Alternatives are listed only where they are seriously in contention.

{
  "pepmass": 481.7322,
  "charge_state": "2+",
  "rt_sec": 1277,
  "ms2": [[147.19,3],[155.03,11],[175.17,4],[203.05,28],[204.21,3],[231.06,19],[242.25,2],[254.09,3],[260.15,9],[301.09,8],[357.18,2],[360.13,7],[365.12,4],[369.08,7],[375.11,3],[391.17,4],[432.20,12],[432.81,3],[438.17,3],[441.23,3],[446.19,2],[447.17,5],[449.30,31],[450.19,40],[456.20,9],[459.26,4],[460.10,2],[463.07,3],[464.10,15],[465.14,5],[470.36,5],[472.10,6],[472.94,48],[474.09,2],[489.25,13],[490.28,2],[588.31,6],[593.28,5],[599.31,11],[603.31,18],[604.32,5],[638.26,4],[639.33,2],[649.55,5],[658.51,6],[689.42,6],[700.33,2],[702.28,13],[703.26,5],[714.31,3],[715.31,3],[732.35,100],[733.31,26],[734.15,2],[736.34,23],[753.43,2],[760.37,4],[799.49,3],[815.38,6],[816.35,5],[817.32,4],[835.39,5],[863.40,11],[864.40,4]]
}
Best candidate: VMENENVK
Estimated confidence: 99%
Modifications: none
Calculated mass: 961.4539 Da
Matched intensity: 50%
Source protein: Phosphoglucosamine mutase (glmM, A0A7V9Z8Z9)
Residues: 384-391
Stretches of unproven order: E5-V7
Assignments:
732.35 y6
472.94 precursor-H2O++
203.05 a2
733.31 y6 M+1
231.06 b2
603.31 y5
489.25 y4
432.20 y7++
863.40 y7
456.20 b4-H2O
816.35 b7
604.32 y5 M+1
864.40 y7 M+1
714.31 y6-H2O
147.19 y1
490.28 y4 M+1
446.19 a4
700.33 b6-NH3

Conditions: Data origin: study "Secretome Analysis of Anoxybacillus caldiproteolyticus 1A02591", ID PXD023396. Taxonomy: Thermaerobacillus caldiproteolyticus. Conditions of this sample: strain: 1A02591; material: culture supernatant (secretome); medium: casein medium (0.3% casein, 0.2% yeast extract, artificial seawater, pH 7.5); time: 12 h growth at 55°C; extract: TCA/acetone precipitated proteins, trypsin digest; genome: JAEILW000000000. Digest: trypsin. Spectra from LTQ Orbitrap Elite, fragmentation method CID. Low-resolution MS/MS; allow 0.5 m/z on fragment masses.